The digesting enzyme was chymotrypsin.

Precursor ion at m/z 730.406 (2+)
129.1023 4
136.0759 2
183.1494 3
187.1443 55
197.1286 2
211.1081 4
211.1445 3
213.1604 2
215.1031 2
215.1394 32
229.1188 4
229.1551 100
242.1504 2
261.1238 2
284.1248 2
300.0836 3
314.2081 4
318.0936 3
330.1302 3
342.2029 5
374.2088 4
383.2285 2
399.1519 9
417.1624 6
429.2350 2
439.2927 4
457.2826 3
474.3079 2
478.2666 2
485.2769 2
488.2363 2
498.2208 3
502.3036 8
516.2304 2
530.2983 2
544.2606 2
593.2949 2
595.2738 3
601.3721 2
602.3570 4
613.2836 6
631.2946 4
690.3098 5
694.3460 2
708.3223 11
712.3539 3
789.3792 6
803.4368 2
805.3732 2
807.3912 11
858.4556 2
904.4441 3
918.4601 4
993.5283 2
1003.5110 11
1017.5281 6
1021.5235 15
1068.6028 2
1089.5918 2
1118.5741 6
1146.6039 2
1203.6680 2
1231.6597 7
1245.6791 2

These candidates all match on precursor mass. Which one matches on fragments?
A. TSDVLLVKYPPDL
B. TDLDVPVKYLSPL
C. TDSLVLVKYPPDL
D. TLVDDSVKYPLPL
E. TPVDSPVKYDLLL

Answer: D
For the b and y ions, the match counts are 0 for A, 3 for B, 0 for C, 14 for D and 0 for E.

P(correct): 0.99
Assigned peaks:
136.0759	imm. Y
187.1443	a2
197.1286	b2-H2O
211.1445	y2-H2O
213.1604	internal LV
215.1031	internal VD
215.1394	b2
229.1551	y2
261.1238	internal YP
300.0836	internal DDS-H2O
314.2081	b3
318.0936	internal DDS
330.1302	internal VDD
374.2088	internal YPL
417.1624	internal VDDS
429.2350	b4
439.2927	y4
478.2666	internal SVKY
502.3036	internal KYPL
544.2606	b5
602.3570	y5
613.2836	b6-H2O
631.2946	b6
712.3539	b7-H2O
858.4556	b8
993.5283	a9
1003.5110	b9-H2O
1021.5235	b9
1118.5741	b10
1146.6039	y10
1203.6680	a11
1231.6597	b11
1245.6791	y11